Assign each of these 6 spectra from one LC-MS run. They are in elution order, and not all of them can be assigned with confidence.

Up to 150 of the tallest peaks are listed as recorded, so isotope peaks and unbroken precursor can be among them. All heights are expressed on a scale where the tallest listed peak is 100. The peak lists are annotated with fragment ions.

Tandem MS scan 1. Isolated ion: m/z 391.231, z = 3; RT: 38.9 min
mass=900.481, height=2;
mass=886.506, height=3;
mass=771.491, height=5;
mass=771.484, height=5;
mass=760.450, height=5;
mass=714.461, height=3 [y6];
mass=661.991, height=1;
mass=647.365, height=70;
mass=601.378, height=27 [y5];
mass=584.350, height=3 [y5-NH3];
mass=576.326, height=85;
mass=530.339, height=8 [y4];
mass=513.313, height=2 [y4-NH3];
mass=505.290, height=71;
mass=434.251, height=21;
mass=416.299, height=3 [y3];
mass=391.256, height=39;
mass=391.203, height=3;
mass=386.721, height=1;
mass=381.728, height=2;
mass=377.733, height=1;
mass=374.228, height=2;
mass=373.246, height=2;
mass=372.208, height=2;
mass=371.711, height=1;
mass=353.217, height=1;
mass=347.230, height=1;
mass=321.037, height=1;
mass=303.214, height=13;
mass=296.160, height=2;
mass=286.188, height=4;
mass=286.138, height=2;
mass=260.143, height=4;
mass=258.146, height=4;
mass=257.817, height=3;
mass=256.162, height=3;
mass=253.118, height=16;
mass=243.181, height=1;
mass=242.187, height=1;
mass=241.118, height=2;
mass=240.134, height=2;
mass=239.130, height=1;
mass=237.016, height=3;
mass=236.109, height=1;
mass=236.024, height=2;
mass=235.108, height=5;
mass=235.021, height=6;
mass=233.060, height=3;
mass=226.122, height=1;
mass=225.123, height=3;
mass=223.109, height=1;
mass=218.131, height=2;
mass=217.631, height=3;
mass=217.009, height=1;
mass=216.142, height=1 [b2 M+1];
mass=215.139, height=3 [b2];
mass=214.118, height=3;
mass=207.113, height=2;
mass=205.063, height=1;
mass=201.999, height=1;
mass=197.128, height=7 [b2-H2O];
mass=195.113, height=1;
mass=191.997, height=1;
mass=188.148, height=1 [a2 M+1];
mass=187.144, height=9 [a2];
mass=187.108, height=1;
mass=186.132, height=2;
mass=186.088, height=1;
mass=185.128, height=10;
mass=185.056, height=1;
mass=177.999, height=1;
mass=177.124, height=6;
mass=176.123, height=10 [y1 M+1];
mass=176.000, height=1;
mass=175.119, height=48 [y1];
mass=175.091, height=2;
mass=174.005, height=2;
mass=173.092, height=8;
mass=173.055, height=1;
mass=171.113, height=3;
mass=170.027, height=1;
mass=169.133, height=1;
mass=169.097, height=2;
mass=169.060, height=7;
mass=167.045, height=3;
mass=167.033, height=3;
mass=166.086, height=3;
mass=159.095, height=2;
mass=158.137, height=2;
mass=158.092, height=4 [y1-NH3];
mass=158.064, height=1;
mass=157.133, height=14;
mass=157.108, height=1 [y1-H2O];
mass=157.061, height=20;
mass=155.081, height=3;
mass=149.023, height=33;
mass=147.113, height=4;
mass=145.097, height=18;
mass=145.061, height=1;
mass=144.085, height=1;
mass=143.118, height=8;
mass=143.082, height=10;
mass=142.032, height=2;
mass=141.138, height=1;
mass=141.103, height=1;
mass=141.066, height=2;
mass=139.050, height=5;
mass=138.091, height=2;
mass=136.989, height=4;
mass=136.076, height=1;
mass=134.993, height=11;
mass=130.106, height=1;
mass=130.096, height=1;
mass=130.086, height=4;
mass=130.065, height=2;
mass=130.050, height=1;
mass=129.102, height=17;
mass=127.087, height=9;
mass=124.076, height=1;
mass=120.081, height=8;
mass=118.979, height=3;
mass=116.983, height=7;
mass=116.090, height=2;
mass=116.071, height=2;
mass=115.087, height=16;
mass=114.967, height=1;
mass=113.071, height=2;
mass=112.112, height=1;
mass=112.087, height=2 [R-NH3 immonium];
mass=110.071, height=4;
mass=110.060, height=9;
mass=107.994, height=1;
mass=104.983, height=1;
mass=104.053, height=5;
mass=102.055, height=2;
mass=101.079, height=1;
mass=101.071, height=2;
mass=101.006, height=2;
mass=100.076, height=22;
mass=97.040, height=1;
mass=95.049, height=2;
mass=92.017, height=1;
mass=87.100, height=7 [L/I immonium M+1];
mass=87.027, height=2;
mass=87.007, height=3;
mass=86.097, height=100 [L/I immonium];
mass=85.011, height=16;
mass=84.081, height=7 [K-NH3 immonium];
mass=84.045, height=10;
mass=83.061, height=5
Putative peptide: LTGADIANKIR
Match confidence: fair, 75%
Other candidates: LTGADIANIKR (speculative, 15%)

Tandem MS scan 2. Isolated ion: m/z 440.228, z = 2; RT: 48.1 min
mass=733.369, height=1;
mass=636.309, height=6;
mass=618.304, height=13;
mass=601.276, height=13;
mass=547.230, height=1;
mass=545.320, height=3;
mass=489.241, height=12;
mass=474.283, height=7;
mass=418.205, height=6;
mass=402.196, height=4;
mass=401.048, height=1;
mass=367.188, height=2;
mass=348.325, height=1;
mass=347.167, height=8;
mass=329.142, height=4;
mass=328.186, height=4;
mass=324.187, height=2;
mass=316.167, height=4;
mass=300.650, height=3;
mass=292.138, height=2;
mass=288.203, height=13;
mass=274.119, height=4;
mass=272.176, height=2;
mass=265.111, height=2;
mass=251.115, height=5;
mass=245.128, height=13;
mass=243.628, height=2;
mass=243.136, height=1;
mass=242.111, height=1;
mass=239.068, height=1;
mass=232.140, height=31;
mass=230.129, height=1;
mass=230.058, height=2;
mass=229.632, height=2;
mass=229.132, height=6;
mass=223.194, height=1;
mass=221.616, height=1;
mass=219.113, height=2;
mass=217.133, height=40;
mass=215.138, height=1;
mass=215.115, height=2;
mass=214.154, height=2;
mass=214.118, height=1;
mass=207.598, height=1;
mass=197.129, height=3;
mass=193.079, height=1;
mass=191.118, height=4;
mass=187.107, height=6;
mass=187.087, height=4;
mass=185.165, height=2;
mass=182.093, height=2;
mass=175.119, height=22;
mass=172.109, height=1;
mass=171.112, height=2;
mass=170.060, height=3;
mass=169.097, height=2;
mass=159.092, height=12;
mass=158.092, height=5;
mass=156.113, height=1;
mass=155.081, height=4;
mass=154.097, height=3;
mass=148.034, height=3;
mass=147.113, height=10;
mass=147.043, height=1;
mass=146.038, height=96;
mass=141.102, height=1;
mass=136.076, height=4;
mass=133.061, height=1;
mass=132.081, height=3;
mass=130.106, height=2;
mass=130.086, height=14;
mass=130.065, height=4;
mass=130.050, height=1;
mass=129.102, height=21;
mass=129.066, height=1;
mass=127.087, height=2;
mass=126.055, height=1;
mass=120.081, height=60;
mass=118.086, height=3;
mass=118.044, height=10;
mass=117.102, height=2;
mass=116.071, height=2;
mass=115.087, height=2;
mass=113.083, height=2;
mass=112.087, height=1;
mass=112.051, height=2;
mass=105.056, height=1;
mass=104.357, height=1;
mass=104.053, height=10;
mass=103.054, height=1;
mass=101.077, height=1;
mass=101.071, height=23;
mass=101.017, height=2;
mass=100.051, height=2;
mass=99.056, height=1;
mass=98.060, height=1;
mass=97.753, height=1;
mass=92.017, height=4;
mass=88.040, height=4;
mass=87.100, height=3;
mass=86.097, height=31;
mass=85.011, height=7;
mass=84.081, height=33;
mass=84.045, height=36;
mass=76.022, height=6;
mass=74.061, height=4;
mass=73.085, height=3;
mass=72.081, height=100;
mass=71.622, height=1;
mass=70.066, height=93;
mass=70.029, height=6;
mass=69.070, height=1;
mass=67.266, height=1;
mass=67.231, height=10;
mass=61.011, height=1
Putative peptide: not identified

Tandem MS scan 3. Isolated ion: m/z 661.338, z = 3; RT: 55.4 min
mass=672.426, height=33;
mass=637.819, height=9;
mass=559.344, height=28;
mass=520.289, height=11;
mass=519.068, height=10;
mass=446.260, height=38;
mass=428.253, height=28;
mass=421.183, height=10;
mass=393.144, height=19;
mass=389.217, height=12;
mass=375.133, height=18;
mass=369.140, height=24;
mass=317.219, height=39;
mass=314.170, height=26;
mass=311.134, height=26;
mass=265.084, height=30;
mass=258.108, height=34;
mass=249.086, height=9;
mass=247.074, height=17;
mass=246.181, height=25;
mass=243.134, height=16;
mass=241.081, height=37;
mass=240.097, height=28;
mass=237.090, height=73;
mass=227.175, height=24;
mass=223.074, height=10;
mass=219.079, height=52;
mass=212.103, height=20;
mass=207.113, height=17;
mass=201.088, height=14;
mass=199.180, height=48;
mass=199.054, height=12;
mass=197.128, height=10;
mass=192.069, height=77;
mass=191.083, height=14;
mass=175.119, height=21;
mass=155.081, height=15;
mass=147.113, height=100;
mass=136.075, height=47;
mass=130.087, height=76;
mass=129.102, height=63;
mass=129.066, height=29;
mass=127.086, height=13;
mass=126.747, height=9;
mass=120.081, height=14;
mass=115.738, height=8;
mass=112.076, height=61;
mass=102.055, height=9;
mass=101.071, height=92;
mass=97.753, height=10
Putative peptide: unassigned

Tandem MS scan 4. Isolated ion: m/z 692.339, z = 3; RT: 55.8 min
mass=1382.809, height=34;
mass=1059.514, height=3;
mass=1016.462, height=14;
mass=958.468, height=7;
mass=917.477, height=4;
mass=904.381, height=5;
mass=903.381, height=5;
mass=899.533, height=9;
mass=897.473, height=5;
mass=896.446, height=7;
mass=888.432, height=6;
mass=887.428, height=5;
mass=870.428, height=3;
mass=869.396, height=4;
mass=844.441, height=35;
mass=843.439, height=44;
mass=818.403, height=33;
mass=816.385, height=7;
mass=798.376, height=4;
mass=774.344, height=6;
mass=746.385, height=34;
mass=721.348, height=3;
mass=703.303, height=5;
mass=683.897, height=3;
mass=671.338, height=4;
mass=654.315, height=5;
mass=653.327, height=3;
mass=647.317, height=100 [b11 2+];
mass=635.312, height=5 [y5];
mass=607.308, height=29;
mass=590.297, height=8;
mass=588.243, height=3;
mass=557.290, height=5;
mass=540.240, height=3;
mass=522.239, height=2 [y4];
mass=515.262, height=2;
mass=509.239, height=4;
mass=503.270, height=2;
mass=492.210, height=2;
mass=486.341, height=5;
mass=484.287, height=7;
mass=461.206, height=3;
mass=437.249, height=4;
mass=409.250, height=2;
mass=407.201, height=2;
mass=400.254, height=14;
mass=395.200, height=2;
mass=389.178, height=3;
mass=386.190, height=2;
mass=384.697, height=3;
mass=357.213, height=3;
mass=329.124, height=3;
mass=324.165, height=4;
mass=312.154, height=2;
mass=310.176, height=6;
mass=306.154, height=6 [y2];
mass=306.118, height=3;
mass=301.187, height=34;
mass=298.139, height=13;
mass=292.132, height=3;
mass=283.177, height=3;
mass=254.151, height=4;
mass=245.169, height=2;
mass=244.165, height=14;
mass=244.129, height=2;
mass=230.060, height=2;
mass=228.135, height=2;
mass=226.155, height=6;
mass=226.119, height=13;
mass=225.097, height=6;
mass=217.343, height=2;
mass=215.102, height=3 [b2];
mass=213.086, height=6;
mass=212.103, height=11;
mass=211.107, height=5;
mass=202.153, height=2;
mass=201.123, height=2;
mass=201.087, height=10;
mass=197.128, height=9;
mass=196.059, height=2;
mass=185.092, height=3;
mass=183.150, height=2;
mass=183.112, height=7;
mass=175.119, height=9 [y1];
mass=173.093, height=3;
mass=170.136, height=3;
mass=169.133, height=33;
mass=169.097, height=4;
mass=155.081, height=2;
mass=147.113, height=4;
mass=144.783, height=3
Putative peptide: VDELYKRM[Oxidation]GNAFLSEMR
Match confidence: tentative, 40%
Other candidates: another sequence or form (tentative, 60%)
Probable second peptide in the scan: ISVHSEYAEVDPVGSCVGPK/3 at m/z 691.67, with y1 (147.113), b2 (201.123), y2 (244.165), y3 (301.187), y4 (400.254), b4 (437.249), y6 (590.297), b6 (653.327), y8 (746.385), b7 (816.385), y9 (843.439), b8 (887.428), y10 (958.468), b9 (1016.462)

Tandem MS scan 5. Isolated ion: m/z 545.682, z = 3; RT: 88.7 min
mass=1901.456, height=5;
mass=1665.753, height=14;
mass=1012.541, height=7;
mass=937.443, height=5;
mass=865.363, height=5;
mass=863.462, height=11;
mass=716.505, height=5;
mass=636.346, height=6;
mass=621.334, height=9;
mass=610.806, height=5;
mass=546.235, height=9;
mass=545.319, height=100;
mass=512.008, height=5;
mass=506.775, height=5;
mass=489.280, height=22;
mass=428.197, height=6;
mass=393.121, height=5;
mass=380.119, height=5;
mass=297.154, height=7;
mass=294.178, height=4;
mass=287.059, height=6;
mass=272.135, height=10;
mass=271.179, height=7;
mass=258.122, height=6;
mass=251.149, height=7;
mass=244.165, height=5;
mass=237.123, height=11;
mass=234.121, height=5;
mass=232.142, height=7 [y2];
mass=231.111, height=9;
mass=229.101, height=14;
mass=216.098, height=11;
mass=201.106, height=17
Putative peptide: EIKKVLNVPVIAVGR
Match confidence: tentative, 40%
Other candidates: another sequence or form (tentative, 60%)

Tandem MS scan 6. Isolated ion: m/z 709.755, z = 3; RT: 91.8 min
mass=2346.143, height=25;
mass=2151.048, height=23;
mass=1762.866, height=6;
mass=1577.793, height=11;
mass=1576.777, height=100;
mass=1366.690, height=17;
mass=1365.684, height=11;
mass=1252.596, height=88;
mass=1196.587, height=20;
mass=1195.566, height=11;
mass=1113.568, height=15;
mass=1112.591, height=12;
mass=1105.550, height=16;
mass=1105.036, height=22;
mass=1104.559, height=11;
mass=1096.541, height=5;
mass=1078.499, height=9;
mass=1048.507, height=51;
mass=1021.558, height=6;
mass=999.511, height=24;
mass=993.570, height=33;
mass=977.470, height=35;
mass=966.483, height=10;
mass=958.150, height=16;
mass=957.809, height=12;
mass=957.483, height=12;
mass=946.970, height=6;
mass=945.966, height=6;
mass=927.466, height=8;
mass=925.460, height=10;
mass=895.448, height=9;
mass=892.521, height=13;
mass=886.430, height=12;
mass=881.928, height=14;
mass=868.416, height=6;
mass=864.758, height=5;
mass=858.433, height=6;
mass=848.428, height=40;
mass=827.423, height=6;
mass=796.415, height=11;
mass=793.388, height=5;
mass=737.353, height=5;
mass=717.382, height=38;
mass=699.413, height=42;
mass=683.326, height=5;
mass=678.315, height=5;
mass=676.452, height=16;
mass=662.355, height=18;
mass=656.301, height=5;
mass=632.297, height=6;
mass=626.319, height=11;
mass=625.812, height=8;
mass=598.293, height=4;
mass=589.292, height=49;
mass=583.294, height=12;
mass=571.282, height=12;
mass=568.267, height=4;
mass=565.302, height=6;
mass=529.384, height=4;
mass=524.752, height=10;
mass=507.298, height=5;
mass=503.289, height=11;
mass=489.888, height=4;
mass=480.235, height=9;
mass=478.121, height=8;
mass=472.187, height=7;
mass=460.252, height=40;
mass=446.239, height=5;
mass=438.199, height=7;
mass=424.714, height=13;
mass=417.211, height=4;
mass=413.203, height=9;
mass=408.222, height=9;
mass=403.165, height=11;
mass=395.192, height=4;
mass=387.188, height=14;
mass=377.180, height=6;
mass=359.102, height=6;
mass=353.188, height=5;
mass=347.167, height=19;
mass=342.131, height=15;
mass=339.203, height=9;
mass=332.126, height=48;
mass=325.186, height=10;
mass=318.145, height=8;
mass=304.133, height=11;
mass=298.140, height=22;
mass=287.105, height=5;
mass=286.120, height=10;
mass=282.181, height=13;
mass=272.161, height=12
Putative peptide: not identified
A peptide near this m/z would explain some peaks: TGIDCLAPALGSVHGPYKGEPNLGFAEMKEIGDR/5 at m/z 709.35, with b3 (272.161), y3 (347.167), b4 (387.188), y4 (460.252), y5 (589.292), y7 (848.428), y8 (977.470), y9 (1048.507), y11 (1252.596), y12 (1365.684), y14 (1576.777), y19 (2151.048)

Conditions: Sample source (organism): Priestia megaterium NBRC 15308 = ATCC 14581. For digestion, trypsin was used. The instrument in this experiment was Q Exactive.